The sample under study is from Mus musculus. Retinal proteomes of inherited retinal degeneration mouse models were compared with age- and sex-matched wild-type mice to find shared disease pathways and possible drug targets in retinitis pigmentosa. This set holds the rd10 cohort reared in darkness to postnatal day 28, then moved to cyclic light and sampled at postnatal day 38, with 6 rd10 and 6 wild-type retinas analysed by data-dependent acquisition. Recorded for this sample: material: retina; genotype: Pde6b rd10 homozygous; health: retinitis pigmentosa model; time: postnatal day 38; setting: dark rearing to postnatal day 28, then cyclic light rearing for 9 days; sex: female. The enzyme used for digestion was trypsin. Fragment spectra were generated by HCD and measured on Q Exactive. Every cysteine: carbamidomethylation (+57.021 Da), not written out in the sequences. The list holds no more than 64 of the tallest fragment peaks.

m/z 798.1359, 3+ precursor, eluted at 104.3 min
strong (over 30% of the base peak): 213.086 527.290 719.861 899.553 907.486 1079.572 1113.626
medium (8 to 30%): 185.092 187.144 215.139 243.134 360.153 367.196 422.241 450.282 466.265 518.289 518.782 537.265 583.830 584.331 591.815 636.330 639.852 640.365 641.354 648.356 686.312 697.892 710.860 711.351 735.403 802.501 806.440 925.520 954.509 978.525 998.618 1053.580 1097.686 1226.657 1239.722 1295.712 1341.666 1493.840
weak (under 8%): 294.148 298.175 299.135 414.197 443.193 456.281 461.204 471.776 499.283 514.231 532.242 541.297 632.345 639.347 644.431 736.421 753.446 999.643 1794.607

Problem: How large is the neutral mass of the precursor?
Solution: Taking the proton mass 1.00728 off the m/z and then multiplying by 3 gives 2391.386 Da.

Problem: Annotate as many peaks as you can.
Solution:
187.144,y3²⁺
644.431,y6
802.501,y8
899.553,y9
450.282,y9²⁺
998.618,y10
1097.686,y11
215.139,b2
456.281,b4
925.520,b8
1053.580,b9
527.290,b9²⁺
583.830,b10²⁺
1295.712,b11
648.356,b11²⁺
697.892,b12²⁺
1493.840,b13
518.289,b9-H2O²⁺
518.782,b9-NH3²⁺
639.347,b11-H2O²⁺
414.197,internal-PSASA
584.331,b10²⁺ M+1
639.852,b11-H2O²⁺ M+1

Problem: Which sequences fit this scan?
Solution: LTIQNRQAQIEVVPSASALIIK, probability 0.99
Probable co-eluting peptide: SAPDFTATAVVDGAFK/2 at m/z 798.90, with y4 422.241, y5 537.265, y6 636.330, y7 735.403, y8 806.440, y9 907.486, y10 978.525, y11 1079.572, y13 1341.666